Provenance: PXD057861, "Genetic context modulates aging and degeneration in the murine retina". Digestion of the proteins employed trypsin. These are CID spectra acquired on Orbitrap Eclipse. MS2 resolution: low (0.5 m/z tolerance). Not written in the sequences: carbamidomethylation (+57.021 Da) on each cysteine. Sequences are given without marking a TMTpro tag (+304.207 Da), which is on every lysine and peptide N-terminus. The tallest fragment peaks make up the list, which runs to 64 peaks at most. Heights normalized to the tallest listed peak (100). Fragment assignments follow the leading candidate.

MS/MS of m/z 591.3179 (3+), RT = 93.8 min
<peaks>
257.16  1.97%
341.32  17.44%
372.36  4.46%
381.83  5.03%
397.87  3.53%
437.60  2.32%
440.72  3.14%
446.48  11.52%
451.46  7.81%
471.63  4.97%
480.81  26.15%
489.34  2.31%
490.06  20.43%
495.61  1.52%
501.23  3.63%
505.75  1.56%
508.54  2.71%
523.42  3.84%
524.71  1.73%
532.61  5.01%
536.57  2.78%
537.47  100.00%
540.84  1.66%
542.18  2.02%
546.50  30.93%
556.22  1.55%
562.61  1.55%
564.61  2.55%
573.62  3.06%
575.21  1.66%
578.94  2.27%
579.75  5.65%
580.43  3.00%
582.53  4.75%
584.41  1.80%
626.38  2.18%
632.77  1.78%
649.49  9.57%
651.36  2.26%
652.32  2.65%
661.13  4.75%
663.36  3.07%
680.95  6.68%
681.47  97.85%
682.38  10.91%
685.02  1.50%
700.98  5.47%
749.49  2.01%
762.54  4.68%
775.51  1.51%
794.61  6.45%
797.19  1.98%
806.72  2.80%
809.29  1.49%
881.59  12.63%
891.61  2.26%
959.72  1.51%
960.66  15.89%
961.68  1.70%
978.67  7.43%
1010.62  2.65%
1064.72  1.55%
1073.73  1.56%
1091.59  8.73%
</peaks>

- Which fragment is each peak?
  372.36 -> y3 | 681.47 -> y6 | 341.32 -> y6 2+ | 794.61 -> y7 | 397.87 -> y7 2+ | 881.59 -> y8 | 1010.62 -> y9 | 649.49 -> b3 | 762.54 -> b4 | 891.61 -> b5 | 446.48 -> b5 2+ | 978.67 -> b6 | 490.06 -> b6 2+ | 1091.59 -> b7 | 546.50 -> b7 2+ | 700.98 -> b10 2+ | 960.66 -> b6-H2O | 480.81 -> b6-H2O 2+ | 537.47 -> b7-H2O 2+ | 749.49 -> b11-H2O 2+ | 682.38 -> y6 M+1 | 961.68 -> b6-H2O M+1

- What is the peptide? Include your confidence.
  1) ETNLESLPLVDTH (confidence 99%)

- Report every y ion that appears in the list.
  y3, y6, y7, y8 and y9.